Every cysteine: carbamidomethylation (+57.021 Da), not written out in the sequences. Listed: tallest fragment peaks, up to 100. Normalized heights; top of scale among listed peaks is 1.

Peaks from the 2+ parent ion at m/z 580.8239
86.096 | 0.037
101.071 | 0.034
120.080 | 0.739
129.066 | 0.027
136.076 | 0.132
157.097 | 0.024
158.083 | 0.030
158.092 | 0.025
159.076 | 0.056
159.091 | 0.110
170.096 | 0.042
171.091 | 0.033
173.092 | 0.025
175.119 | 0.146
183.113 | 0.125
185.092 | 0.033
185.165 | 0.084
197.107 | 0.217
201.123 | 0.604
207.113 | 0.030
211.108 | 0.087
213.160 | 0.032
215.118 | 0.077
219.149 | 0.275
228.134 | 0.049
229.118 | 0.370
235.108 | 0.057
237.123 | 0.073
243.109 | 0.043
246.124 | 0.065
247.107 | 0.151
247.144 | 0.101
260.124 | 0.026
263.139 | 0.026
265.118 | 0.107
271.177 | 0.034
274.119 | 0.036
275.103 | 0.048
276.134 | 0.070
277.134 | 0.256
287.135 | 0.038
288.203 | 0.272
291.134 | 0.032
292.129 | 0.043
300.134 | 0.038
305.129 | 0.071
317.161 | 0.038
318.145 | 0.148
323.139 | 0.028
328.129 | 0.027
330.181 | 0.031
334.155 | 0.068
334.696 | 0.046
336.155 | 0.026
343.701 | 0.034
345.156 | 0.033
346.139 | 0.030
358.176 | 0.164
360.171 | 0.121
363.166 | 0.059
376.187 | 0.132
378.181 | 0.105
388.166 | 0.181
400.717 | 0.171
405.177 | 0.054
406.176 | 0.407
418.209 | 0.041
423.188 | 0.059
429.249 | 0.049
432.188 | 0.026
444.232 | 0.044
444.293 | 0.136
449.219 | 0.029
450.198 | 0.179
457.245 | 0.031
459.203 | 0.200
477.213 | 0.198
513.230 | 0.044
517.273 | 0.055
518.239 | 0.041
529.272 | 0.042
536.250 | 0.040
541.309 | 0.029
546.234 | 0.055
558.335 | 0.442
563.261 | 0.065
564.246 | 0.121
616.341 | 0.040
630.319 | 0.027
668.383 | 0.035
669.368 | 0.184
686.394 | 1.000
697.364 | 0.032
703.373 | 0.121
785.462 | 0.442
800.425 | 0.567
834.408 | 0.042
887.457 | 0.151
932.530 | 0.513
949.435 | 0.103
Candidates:
  EVFVQNGVIR, 0.99
Chemical formula: C52H85N15O15 | Share of listed intensity explained: 49% | Backbone bonds with an ion: 7 of 9 | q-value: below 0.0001 | Protein match: Hemin-binding protein (CTI18_01350, A0A2G8I972)
Fragment annotation: y(6) = 686.394 | imm F = 120.080 | a(2) = 201.123 | y(8) = 932.530 | y(5) = 558.335 | y(7) = 785.462 | b(2) = 229.118 | int(VF-CO) = 219.149 | y(2) = 288.203 | y(6)-NH3 = 669.368 | b(3)-H2O = 358.176 | y(1) = 175.119 | y(4) = 444.293 | b(3) = 376.187 | int(VF) = 247.144 | b(2)-H2O = 211.108 | int(VQ) = 228.134 | int(QN) = 243.109 | imm L/I = 86.096 | y(2)-NH3 = 271.177 | y(6)(2+) = 343.701 | imm Q = 101.071 | b(4)-H2O = 457.245 | y(5)-NH3 = 541.309 | y(1)-NH3 = 158.092 | int(GV) = 157.097
Likely also present: VLDGFTPEQR (2+, m/z 581.30): b(2) = 213.160 | y(4) = 529.272 | y(5) = 630.319 | y(7) = 834.408 | y(8) = 949.435

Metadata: organism=Prevotella intermedia ATCC 25611 = DSM 20706. The sample: strain: ATCC 25611. The digest was prepared with trypsin. The measurements were made on Orbitrap Fusion Lumos.